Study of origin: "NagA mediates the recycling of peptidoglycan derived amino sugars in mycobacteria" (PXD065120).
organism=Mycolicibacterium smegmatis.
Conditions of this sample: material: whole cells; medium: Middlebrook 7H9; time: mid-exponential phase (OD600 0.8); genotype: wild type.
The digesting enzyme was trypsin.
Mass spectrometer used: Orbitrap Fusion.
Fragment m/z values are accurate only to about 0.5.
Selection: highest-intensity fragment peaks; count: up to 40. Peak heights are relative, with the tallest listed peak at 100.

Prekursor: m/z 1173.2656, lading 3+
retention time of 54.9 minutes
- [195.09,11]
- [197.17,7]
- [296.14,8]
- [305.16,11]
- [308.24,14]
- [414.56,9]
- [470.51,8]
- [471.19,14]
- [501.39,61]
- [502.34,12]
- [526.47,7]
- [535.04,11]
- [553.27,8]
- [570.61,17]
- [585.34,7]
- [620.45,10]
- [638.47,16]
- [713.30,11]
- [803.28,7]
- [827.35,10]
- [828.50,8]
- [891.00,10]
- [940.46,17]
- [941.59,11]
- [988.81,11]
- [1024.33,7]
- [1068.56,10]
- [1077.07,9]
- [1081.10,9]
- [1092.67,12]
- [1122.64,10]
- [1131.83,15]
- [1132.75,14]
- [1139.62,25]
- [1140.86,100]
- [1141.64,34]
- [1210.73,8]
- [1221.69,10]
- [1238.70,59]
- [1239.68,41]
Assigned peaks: 1140.86 = y22++, 501.39 = y5, 1238.70 = b11, 1239.68 = b11 isotope, 1139.62 = b10, 940.46 = b8, 570.61 = b10++ or y16-H2O+++, 638.47 = y6, 471.19 = b4, 308.24 = b3, 502.34 = y5 isotope, 535.04 = b9++, 305.16 = y3, 713.30 = b6, 195.09 = b2, 941.59 = b8 isotope, 1221.69 = b11-NH3, 827.35 = b7, 1068.56 = b9, 585.34 = b5
Best match: HGIYNQNLQAVPPTGSISYINHSTSSIHPVASK 90%
Mods: none | Backbone bonds with an ion: 13 of 32 | Species: Mycolicibacterium smegmatis | Neutral mass: 3516.775 Da